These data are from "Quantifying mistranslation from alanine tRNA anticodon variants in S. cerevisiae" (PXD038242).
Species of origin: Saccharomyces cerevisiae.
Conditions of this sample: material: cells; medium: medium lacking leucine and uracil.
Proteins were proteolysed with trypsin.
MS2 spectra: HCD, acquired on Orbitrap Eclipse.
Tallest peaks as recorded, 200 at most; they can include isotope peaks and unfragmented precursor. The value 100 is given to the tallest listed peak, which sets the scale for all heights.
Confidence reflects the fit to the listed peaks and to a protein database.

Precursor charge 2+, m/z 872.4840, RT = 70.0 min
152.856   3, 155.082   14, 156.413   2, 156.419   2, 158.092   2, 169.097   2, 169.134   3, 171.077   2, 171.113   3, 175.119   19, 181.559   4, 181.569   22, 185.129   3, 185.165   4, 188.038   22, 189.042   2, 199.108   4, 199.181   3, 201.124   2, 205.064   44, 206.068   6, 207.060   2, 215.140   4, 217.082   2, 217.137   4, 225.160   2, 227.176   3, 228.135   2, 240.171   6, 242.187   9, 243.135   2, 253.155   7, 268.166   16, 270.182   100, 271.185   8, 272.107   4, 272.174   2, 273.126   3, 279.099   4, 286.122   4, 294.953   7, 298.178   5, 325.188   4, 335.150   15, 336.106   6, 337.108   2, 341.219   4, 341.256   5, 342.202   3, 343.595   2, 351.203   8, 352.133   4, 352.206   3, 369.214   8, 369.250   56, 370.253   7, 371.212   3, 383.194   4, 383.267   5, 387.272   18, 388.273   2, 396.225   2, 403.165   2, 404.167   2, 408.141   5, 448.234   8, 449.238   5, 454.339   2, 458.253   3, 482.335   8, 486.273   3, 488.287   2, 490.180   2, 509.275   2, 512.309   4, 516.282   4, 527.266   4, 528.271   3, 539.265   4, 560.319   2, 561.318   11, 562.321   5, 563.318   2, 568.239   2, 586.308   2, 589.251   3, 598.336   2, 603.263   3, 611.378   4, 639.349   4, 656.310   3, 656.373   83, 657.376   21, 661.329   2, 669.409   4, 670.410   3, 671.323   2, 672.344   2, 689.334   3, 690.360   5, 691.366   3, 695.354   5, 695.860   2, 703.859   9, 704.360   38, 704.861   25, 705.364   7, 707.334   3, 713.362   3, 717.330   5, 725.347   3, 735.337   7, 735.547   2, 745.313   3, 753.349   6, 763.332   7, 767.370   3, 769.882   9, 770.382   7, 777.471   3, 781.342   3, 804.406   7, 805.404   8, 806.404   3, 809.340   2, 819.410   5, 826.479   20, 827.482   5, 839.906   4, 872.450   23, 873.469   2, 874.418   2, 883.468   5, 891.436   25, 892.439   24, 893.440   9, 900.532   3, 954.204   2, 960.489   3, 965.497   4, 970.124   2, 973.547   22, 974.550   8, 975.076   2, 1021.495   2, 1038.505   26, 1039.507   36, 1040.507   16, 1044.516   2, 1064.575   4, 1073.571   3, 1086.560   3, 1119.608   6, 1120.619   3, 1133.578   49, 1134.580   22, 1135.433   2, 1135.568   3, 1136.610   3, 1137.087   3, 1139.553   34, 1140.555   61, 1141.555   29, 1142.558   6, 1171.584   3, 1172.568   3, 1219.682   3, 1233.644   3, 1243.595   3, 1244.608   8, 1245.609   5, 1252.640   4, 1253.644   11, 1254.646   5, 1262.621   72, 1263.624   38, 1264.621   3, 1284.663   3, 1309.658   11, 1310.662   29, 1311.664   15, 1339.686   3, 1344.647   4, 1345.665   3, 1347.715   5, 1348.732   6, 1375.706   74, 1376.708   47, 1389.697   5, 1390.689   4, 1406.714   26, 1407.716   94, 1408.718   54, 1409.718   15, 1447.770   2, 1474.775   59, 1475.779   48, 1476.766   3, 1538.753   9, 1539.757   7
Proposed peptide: VK(ac)VIEC(cam)FK(ac)PGDIVR (highly likely)
Modified residues: acetylation on K2, carbamidomethylation on C6 and acetylation on K8
Calculated monoisotopic mass: 1742.9389 Da
Precursor mass error: +8.3 ppm
Intensity explained: 43%
Protein match: Exosome complex component CSL4 (CSL4, P53859)
Protein positions: 218-231
Species: Saccharomyces cerevisiae
Neutral mass: 1742.953 Da
Ions assigned:
mz,ion
175.119,y1 +R
387.272,y3 +IV
656.373,y6 +PGD
826.479,y7 +K(ac)
973.547,y8 +F
1133.578,y9 +C(cam)
1262.621,y10 +E
1375.706,y11 +I
1474.775,y12 +V
270.182,b2 +VK(ac)
369.250,b3 +V
482.335,b4 +I
611.378,b5 +E
158.092,y1-17
639.349,y6-17
1244.608,y10-18
253.155,b2-17
1339.686,b11-18
242.187,a2
341.256,a3
454.339,a4
155.082,int(PG)
215.140,int(IE-28)
240.171,int(K(ac)P-28)
243.135,int(IE)
268.166,int(K(ac)P)
325.188,int(K(ac)PG)
342.202,int(VIE)
383.194,int(PGDI)
383.267,int(K(ac)VI)
403.165,int(IEC(cam))
512.309,int(K(ac)VIE)
271.185,b2 isotope
370.253,b3 isotope
388.273,y3 isotope
657.376,y6 isotope
827.482,y7 isotope
974.550,y8 isotope
1134.580,y9 isotope
1245.609,y10-18 isotope
1263.624,y10 isotope
1264.621,y10 2nd isotope
1376.708,y11 isotope
1475.779,y12 isotope